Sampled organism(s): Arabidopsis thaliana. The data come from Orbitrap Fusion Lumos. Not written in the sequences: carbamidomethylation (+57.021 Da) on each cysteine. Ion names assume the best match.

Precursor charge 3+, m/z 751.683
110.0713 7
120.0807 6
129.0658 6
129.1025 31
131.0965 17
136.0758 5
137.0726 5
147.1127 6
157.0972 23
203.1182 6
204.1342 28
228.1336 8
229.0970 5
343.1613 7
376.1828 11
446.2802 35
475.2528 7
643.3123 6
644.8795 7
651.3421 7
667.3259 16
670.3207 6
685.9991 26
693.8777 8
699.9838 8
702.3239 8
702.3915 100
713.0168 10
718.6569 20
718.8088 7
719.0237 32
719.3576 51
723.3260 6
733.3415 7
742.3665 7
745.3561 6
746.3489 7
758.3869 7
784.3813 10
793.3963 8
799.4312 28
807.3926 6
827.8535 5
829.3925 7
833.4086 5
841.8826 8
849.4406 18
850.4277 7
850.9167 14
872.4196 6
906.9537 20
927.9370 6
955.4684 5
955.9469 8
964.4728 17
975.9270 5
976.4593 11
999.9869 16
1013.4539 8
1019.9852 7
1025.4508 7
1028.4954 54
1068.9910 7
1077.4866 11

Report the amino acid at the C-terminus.
Lysine, K.

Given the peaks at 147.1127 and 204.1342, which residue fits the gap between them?
gap=57.0215; residue=glycine (G); residue mass=57.0215

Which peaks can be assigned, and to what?
1028.4954: y20-H3PO4²⁺
719.3576: precursor-H3PO4³⁺ M+1
719.0237: precursor-H3PO4³⁺
129.1025: a2
204.1342: y2
799.4312: y8
157.0972: b2
906.9537: y17-H3PO4²⁺
718.6569: y20³⁺
849.4406: y16-H3PO4²⁺
964.4728: y18-H3PO4²⁺
999.9869: y19-H3PO4²⁺
1077.4866: y20²⁺
376.1828: y4
976.4593: b19-H3PO4²⁺
1013.4539: y18²⁺
841.8826: y15²⁺
228.1336: b3
955.9469: y17²⁺
758.3869: y14²⁺
343.1613: b4
1025.4508: b19²⁺
475.2528: y5
147.1127: y1
129.0658: int. GA

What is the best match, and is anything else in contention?
VGADDLS(ph)DSEKEKPNLVGDGK (confidence 85%); VGADDLSDS(ph)EKEKPNLVGDGK (confidence 15%)
The doubt is over which residue is modified.